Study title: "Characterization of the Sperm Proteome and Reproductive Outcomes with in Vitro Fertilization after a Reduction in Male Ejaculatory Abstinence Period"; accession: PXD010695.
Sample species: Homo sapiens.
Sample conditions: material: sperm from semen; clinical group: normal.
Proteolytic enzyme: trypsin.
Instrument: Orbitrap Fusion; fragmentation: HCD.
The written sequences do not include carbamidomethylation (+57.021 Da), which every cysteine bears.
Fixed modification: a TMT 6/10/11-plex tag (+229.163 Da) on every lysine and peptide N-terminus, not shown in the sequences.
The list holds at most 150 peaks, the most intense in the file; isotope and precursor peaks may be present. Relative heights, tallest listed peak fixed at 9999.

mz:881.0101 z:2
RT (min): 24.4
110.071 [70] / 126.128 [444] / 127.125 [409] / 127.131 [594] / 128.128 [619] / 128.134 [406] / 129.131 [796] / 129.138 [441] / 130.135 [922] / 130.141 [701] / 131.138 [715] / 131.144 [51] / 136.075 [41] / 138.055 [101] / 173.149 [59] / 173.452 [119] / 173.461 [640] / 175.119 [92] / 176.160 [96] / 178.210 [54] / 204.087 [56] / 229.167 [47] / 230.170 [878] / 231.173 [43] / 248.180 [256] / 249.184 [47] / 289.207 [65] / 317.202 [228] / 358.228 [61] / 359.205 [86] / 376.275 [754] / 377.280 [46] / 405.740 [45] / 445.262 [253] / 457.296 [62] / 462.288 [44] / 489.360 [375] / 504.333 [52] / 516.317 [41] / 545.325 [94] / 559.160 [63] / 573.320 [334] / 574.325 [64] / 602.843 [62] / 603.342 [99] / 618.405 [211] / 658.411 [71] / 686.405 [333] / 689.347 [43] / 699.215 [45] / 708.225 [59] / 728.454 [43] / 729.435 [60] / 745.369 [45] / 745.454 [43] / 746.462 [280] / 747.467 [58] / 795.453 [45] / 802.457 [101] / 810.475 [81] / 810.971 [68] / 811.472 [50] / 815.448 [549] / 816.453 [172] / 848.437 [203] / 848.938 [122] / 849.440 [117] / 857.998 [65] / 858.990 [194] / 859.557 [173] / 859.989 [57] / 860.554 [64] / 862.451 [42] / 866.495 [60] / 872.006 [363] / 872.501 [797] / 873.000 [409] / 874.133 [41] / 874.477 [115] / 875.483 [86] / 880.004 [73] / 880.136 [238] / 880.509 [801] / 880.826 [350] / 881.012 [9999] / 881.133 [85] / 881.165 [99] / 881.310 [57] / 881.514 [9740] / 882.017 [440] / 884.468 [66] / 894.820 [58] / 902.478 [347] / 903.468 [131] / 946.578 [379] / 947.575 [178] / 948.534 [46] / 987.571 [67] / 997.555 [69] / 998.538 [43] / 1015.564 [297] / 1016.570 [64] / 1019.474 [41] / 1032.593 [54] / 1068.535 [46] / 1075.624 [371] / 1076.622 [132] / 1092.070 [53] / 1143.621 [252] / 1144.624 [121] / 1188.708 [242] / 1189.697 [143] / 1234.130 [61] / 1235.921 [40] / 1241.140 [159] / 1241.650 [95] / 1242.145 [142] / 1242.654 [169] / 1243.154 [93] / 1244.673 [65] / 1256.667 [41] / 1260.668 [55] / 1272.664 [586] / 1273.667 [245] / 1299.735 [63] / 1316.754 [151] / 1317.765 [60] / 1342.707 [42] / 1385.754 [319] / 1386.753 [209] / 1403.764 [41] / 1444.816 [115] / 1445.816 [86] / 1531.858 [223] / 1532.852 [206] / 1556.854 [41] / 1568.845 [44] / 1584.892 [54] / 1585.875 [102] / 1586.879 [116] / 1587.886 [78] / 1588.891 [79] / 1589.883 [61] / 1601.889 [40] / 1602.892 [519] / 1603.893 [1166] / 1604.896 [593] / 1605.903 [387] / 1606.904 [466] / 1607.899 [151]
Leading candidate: SQQLESLQEIK (99%)
Monoisotopic mass: 1760.0086 Da
Precursor mass error: -1.7 ppm
Bonds covered: 10 of 10
Measured neutral mass: 1760.006 Da
Annotation: precursor(2+) at 881.012; reporter ion at 130.135; cleaved tag at 230.170; precursor-17(2+) at 872.501; reporter ion at 129.131; y(1) at 376.275; reporter ion at 131.138; reporter ion at 130.141; reporter ion at 128.128; reporter ion at 127.131; b(9) at 1272.664; b(5) at 815.448; reporter ion at 126.128; reporter ion at 129.138; reporter ion at 127.125; precursor-17(2+) M+1 at 873.000; reporter ion at 128.134; y(6) at 946.578; y(2) at 489.360; y(7) at 1075.624; precursor-18(2+) at 872.006; b(6) at 902.478; b(3) at 573.320; b(4) at 686.405; b(10) at 1385.754; b(7) at 1015.564; y(4) at 746.462; b(2) at 445.262; b(8) at 1143.621; b(9) M+1 at 1273.667; y(8) at 1188.708; b(1) at 317.202; y(3) at 618.405; b(10) M+1 at 1386.753; y(6) M+1 at 947.575; b(5) M+1 at 816.453; y(9) at 1316.754; y(7) M+1 at 1076.622; b(8) M+1 at 1144.624; y(10) at 1444.816; a(3) at 545.325; y(10) M+1 at 1445.816; a(4) at 658.411; b(7)-18 at 997.555; a(7) at 987.571; b(6)-18 at 884.468; a(1) at 289.207; a(9) at 1244.673; b(7) M+1 at 1016.570; b(3) M+1 at 574.325; y(9)-17 at 1299.735; y(4)-17 at 729.435; y(9) M+1 at 1317.765; y(4) M+1 at 747.467; reporter ion at 131.144; y(1) M+1 at 377.280; cleaved tag M+1 at 231.173; y(4)-18 at 728.454; b(7)-17 at 998.538